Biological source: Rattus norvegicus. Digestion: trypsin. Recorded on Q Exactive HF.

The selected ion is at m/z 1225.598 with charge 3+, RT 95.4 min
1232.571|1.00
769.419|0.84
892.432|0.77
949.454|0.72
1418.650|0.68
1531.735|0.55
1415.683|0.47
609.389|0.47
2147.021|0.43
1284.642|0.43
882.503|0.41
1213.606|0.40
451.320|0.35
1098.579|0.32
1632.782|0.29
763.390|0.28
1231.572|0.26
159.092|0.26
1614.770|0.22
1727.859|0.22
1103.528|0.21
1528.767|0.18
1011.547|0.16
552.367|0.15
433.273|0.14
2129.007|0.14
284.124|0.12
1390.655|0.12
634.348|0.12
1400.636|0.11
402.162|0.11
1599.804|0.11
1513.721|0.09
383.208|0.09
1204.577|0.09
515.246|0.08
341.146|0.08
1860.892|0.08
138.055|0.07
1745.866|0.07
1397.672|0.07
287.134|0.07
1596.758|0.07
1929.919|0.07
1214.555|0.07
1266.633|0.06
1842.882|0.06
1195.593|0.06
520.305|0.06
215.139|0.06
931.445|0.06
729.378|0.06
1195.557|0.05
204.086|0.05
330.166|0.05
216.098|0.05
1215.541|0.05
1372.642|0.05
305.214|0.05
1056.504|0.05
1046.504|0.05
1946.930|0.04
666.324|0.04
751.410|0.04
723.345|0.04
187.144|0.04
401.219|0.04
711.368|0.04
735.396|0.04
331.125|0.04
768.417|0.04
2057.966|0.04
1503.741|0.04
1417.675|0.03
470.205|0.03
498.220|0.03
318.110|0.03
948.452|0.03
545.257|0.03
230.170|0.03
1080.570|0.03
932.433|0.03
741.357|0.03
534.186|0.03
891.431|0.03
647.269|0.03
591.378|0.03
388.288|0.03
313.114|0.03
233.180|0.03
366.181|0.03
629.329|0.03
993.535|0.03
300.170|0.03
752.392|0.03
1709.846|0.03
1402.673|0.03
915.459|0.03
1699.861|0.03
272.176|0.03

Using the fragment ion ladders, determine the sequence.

The neutral mass of the precursor (m/z 1225.598, 3+) is 3673.772 Da.

y-ion ladder, read starting at the C-terminus, from H2O plus a proton (19.018):
y1 451.320: +432.302 = K(+304.21)
y2 552.367: +101.047 = T
y3 609.389: +57.022 = G
y4 769.419: +160.030 = C(+57.02)
y5 882.503: +113.084 = L/I
y6 1011.547: +129.044 = E
y7 1098.579: +87.032 = S
y8 1213.606: +115.027 = D
y9 1284.642: +71.036 = A
y10 1415.683: +131.041 = M
y11 1528.767: +113.084 = L/I
y12 1599.804: +71.037 = A
y13 1727.859: +128.055 = Q
y15 1929.919: +202.060 = possibly A + M, or D + S (order not shown)
Spacing between the final y ion and MH+: 1744.86 = a gap, left open

We read the b series from the N-terminus, starting from a proton (1.007):
b1 433.273: +432.266 = Q with the terminal +304.21
b2 520.305: +87.032 = S
b3 634.348: +114.043 = N
b4 763.390: +129.042 = E
b5 892.432: +129.042 = E
b6 949.454: +57.022 = G
b7 1046.504: +97.050 = P
b8 1103.528: +57.024 = G
b9 1232.571: +129.043 = E
b10 1418.650: +186.079 = W
b11 1531.735: +113.085 = L/I
b12 1632.782: +101.047 = T
b13 1745.866: +113.084 = L/I
b14 1860.892: +115.026 = D
b(n) 2147.021: +286.129 = a gap, left open

Joining the ladders at b 1860.892 and y 1727.859: 87.04 = S

Assigned peptide [TMTpro]-QSNEEGPGEWLTLDSQAIMADSEIC[Carbamidomethyl]GTK[TMTpro], theoretical mass 3673.774 Da. Note that the steps do not separate L from I.

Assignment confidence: 99%
Fragment annotation:
mz,ion
159.09,imm(W)
187.14,internal-LT-CO
215.14,internal-LT
216.10,internal-SQ
272.18,internal-WL-CO
284.12,internal-EGP
287.13,internal-SQA
300.17,internal-WL
305.21,whole tag
313.11,internal-SNE-H2O
318.11,internal-MAD
330.17,internal-TLD
331.13,internal-SNE
341.15,internal-EGPG
383.21,internal-WLT-H2O
401.22,internal-WLT
402.16,internal-DSQA
433.27,b(1)
451.32,y(1)
470.21,internal-PGEW
520.31,b(2)
552.37,y(2)
591.38,y(3)-H2O
609.39,y(3)
634.35,b(3)
735.40,a(4)
751.41,y(4)-H2O
752.39,y(4)-NH3
763.39,b(4)
769.42,y(4)
882.50,y(5)
892.43,b(5)
931.45,b(6)-H2O
932.43,b(6)-NH3
949.45,b(6)
993.54,y(6)-H2O
1011.55,y(6)
1046.50,b(7)
1080.57,y(7)-H2O
1098.58,y(7)
1103.53,b(8)
1195.59,y(8)-H2O
1204.58,a(9)
1213.61,y(8)
1214.56,b(9)-H2O
1215.54,b(9)-NH3
1232.57,b(9)
1266.63,y(9)-H2O
1284.64,y(9)
1390.66,a(10)
1397.67,y(10)-H2O
1400.64,b(10)-H2O
1415.68,y(10)
1418.65,b(10)
1503.74,a(11)
1513.72,b(11)-H2O
1528.77,y(11)
1531.74,b(11)
1599.80,y(12)
1614.77,b(12)-H2O
1632.78,b(12)
1709.85,y(13)-H2O
1727.86,y(13)
1745.87,b(13)
1842.88,b(14)-H2O
1860.89,b(14)
1929.92,y(15)
2057.97,b(16)-H2O
2129.01,b(17)-H2O
2147.02,b(17)